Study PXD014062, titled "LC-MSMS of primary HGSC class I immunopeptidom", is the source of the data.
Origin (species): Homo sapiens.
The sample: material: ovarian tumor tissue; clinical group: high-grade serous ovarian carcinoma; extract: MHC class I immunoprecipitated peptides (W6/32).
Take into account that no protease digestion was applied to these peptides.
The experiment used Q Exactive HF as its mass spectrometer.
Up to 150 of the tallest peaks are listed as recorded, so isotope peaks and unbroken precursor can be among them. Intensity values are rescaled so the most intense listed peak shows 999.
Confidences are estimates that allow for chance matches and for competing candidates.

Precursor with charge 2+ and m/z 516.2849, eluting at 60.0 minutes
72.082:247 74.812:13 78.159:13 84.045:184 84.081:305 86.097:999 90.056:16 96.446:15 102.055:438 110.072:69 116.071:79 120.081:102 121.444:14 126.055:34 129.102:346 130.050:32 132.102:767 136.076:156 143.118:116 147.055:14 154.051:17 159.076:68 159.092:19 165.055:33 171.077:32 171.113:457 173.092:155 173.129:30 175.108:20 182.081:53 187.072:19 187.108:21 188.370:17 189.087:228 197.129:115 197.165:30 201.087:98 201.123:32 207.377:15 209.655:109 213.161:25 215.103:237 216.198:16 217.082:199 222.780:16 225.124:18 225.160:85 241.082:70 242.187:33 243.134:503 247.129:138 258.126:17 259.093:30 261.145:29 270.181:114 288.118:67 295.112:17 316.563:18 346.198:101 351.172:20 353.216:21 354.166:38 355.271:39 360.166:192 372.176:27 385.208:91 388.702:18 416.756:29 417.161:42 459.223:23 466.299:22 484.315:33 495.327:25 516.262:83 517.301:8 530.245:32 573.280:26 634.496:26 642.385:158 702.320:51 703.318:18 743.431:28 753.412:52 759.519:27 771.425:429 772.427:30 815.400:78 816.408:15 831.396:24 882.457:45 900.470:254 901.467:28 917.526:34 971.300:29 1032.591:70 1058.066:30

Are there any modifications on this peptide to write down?
No.

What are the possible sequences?
- KLIESAEEL | 99%

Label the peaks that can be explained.
84.045 Imm-E-H2O, 84.081 Imm-K-NH3, 86.097 Imm-L/I, 102.055 Imm-E, 132.102 y1, 225.160 b2-NH3, 242.187 b2, 243.134 y2-H2O, 261.145 y2, 288.118 internal-ESA, 355.271 b3, 372.176 y3-H2O, 417.161 internal-ESAE, 466.299 b4-H2O, 484.315 b4, 530.245 y5-H2O, 642.385 b6, 743.431 a7, 753.412 b7-H2O, 771.425 b7, 772.427 b7 isotope, 882.457 b8-H2O, 900.470 b8, 901.467 b8 isotope

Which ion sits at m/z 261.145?
The ion observed at m/z 261.145 is y2. It represents the last 2 residues (EL), charge 1+.

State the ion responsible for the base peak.
m/z 86.097, ion Imm-L/I, the immonium ion of leucine or isoleucine.